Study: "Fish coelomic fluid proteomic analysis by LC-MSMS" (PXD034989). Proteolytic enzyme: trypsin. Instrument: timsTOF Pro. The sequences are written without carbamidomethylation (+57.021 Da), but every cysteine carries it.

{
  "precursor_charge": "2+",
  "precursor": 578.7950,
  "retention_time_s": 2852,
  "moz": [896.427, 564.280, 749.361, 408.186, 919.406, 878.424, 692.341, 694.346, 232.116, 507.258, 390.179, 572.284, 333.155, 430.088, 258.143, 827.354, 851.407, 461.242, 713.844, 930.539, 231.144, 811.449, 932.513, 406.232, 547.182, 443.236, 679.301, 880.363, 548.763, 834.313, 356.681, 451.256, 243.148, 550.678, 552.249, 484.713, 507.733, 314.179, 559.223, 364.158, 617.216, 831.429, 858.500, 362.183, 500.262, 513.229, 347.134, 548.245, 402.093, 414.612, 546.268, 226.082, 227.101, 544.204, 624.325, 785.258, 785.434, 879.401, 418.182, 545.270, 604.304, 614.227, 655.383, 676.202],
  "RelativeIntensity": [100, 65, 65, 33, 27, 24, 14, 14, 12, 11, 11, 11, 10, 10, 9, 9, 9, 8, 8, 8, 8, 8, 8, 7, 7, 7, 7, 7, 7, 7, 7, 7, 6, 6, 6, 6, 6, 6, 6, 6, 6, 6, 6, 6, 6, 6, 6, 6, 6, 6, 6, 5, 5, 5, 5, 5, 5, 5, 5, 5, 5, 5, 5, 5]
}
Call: FIFGQGVTCK
P(correct): 0.99
Competing matches: none
PTMs: only the fixed ones
Formula: C53H81N13O14S
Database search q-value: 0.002
Residues whose order the peaks leave open: F1-I2, T8-K10
Identified fragments: {"b2-H2O": 243.15, "internal GVT": 258.14, "internal FGQ": 333.16, "y3-H2O": 390.18, "y3": 408.19, "y4": 507.26, "y5-H2O": 546.27, "y5": 564.28, "y6": 692.34, "y7": 749.36, "y8-H2O": 878.42, "y8-NH3": 879.40, "y8": 896.43}